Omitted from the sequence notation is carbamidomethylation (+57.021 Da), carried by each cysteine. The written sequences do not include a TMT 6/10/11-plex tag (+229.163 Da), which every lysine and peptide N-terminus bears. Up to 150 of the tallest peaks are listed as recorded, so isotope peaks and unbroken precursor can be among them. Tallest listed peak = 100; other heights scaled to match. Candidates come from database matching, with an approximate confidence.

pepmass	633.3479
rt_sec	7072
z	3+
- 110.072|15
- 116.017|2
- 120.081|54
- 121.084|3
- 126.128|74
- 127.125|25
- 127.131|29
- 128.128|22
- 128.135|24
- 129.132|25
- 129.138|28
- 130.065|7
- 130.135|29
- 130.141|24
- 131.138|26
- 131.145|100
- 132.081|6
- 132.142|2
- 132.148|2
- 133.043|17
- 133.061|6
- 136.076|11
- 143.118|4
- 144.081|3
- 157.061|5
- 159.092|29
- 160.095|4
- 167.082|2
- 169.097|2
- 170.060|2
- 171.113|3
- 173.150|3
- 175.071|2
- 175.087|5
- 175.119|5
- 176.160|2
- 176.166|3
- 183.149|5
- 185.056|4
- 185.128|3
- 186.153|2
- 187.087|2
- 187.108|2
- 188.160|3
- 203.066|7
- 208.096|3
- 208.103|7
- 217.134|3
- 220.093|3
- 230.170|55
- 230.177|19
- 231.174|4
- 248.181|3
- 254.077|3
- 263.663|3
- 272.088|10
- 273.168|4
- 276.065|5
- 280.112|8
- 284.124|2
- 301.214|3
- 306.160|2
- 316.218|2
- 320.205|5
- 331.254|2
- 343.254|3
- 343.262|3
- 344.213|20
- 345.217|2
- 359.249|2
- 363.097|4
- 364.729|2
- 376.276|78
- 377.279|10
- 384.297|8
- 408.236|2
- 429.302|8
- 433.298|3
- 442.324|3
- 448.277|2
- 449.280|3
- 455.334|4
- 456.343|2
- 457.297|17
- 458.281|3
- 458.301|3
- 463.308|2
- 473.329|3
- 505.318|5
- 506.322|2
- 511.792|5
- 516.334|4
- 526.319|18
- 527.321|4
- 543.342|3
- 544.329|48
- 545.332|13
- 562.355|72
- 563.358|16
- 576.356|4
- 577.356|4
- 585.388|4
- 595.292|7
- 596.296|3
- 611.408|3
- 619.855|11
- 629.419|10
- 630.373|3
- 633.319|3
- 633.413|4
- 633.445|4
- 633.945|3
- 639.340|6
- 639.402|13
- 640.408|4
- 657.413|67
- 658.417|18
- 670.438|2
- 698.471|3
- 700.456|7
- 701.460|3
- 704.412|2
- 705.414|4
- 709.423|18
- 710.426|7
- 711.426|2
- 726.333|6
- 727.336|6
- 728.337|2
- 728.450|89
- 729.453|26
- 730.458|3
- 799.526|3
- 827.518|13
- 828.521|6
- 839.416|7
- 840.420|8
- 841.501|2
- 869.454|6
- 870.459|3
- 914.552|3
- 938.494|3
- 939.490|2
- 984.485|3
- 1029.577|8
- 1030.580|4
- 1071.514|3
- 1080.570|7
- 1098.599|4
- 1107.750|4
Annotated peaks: y1 +K = 376.276, y2 +W = 562.355, y3 +F = 709.423, y4 +C = 869.454, y5 +D = 984.485, y6 +S = 1071.514, b1 +N = 344.213, b2 +L = 457.297, b3 +S = 544.329, b4 +L = 657.413, b5 +A = 728.450, b6 +V = 827.518, b7 +S = 914.552, b8 +D = 1029.577, y1-NH3 = 359.249, y2-NH3^2 = 273.168, b3-H2O = 526.319, b4-H2O = 639.402, a1 = 316.218, a2 = 429.302, a3 = 516.334, a4 = 629.419, a5 = 700.456, a6 = 799.526, internal AV-CO = 143.118, internal VS-H2O = 169.097, internal AV = 171.113, internal SD-CO = 175.071, internal SD-H2O = 185.056, internal LA = 185.128, internal VS = 187.108, internal SD = 203.066, internal DC = 276.065, internal SDC = 363.097, imm. F = 120.081, imm. C(cam) = 133.043, imm. W = 159.092, cleaved tag = 230.170, reporter = 126.128, reporter = 127.125, reporter = 127.131, reporter = 128.128, reporter = 128.135, reporter = 129.132, reporter = 129.138, reporter = 130.135, reporter = 130.141, reporter = 131.138, reporter = 131.145, imm. F+i = 121.084, reporter+i = 132.142, reporter+i = 132.148, imm. W+i = 160.095, cleaved tag+i = 231.174, b1+i = 345.217, y1+i = 377.279, b2+i = 458.301, b3-H2O+i = 527.321, b3+i = 545.332, y2+i = 563.358, b4-H2O+i = 640.408, b4+i = 658.417, a5+i = 701.460, y3+i = 710.426, y3+2i = 711.426, b5+i = 729.453, b5+2i = 730.458, b6+i = 828.521, y4+i = 870.459, b8+i = 1030.580
Call: NLSLAVSDCFWK
Confidence: almost certain, 99%
Alternative assignments: -
Modifications: only the fixed ones | Intensity explained: 79% | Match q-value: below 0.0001 | Organism: Homo sapiens | Residues whose order the peaks leave open: none

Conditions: The sample was prepared from Homo sapiens. Conditions of this sample: run type: fraction series; material: cells; fraction: 7. Digestion protease: trypsin. Setup: Q Exactive HF, HCD.